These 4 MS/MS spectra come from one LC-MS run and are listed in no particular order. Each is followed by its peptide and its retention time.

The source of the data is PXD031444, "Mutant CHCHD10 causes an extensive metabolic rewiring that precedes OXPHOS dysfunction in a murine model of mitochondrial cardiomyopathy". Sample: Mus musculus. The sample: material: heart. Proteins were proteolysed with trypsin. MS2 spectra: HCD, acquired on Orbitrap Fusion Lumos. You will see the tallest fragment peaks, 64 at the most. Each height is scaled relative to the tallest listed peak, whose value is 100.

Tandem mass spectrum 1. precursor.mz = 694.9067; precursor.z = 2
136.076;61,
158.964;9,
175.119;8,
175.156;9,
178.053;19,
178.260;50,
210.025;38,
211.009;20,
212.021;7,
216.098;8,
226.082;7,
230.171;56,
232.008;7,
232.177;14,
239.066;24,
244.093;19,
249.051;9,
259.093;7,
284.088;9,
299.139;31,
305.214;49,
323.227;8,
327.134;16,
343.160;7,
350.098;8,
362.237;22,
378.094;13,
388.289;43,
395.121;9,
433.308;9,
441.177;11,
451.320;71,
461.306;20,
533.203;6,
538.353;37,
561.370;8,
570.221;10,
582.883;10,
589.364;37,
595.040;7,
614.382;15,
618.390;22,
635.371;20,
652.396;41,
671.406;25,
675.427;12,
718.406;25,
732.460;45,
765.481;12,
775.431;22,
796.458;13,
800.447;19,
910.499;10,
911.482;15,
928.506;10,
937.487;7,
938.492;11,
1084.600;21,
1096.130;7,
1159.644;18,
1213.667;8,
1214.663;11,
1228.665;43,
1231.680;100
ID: (+304.21)-GVQEGYK(+304.21)
Confidence: confident
Assignments: {"451.32": "y1 +K(+304.21)", "614.38": "y2 +Y", "671.41": "y3 +G", "800.45": "y4 +E", "928.51": "y5 +Q", "362.24": "b1 +(+304.21)-G", "461.31": "b2 +V", "589.36": "b3 +Q", "718.41": "b4 +E", "775.43": "b5 +G", "938.49": "b6 +Y", "910.50": "y5-H2O", "911.48": "y5-NH3", "433.31": "a2", "561.37": "a3", "136.08": "Imm-Y", "305.21": "intact tag"}
RT (min): 25.9

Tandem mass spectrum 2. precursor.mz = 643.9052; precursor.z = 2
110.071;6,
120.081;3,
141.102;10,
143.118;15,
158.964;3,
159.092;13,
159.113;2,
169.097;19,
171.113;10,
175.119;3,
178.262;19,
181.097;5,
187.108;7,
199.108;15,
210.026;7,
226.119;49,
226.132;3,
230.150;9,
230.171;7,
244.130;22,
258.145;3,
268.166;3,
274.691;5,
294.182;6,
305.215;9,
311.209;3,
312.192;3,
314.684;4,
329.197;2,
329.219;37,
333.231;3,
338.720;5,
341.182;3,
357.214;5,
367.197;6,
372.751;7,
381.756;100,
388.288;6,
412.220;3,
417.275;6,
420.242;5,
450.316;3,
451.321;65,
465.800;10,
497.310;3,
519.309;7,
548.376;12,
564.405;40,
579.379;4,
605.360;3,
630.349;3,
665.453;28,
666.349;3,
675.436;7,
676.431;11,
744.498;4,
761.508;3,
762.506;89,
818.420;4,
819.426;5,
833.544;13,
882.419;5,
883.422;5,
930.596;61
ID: VSGIPAPTLK(+304.21)
Confidence: confident
Assignments: {"451.32": "y1 +K(+304.21)", "564.41": "y2 +L", "665.45": "y3 +T", "762.51": "y4 +P", "833.54": "y5 +A", "417.28": "y5 2+", "930.60": "y6 +P", "465.80": "y6 2+", "187.11": "b2 +VS", "244.13": "b3 +G", "357.21": "b4 +I", "744.50": "y4-H2O", "169.10": "b2-H2O", "226.12": "b3-H2O", "159.11": "a2", "329.22": "a4", "143.12": "int. GI-CO", "171.11": "int. GI", "181.10": "int. PT-H2O", "199.11": "int. PT", "258.15": "int. SGI", "268.17": "int. GIP", "294.18": "int. PTL-H2O", "312.19": "int. PTL", "367.20": "int. PAPT", "305.22": "intact tag"}
RT (min): 49.6

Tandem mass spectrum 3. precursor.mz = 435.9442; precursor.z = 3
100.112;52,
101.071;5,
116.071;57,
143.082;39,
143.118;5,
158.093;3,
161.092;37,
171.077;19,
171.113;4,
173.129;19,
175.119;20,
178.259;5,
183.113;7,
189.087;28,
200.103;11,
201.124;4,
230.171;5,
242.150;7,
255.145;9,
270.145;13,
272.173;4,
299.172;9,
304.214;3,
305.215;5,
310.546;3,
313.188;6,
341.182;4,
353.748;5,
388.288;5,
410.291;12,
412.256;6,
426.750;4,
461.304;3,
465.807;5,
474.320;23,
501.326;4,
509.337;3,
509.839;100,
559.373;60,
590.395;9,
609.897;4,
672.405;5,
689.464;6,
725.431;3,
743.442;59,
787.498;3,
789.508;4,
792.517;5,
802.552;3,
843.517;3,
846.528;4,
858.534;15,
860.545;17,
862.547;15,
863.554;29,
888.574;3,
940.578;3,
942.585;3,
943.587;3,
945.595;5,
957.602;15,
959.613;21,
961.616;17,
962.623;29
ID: STVAQLVK(+304.21)R
Confidence: confident
Assignments: {"175.12": "y1 +R", "304.21": "y2 2+ +K(+304.21)", "353.75": "y3 2+ +V", "410.29": "y4 2+ +L", "474.32": "y5 2+ +Q", "509.84": "y6 2+ +A", "559.37": "y7 2+ +V", "609.90": "y8 2+ +T", "189.09": "b2 +ST", "158.09": "y1-NH3", "590.40": "y2-NH3", "689.46": "y3-NH3", "802.55": "y4-NH3", "465.81": "y5-NH3 2+", "501.33": "y6-NH3 2+", "171.08": "b2-H2O", "270.15": "b3-H2O", "341.18": "b4-H2O", "161.09": "a2", "299.17": "int. VAQ", "313.19": "int. AQL", "412.26": "int. VAQL", "101.07": "Imm-Q", "305.22": "intact tag"}
RT (min): 28.0

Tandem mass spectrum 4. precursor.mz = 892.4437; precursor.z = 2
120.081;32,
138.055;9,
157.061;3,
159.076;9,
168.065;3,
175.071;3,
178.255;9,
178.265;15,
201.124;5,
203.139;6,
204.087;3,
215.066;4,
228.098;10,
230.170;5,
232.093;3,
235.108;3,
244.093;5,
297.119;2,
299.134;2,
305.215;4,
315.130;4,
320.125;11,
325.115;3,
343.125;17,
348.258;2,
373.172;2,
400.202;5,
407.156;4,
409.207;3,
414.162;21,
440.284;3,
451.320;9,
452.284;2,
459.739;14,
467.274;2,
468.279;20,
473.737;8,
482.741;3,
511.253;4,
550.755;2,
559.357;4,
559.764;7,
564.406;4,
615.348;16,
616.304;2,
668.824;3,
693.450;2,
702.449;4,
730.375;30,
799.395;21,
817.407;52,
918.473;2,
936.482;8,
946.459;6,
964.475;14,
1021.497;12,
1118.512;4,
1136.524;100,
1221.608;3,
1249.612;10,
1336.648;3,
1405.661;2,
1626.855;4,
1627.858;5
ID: (+304.21)-YFDSFGDLSSASAI
Confidence: confident
Assignments: {"203.14": "y2 +AI", "468.28": "b1 +(+304.21)-Y", "615.35": "b2 +F", "730.38": "b3 +D", "817.41": "b4 +S", "964.48": "b5 +F", "1021.50": "b6 +G", "1136.52": "b7 +D", "1249.61": "b8 +L", "1336.65": "b9 +S", "799.40": "b4-H2O", "946.46": "b5-H2O", "1118.51": "b7-H2O", "1405.66": "b10-H2O", "440.28": "a1", "936.48": "a5", "1221.61": "a8", "157.06": "int. SS-H2O", "159.08": "int. SA", "175.07": "int. SS", "201.12": "int. LS", "235.11": "int. SF", "320.13": "int. FGD", "373.17": "int. GDLS", "407.16": "int. DSFG", "120.08": "Imm-F", "305.22": "intact tag"}
RT (min): 97.4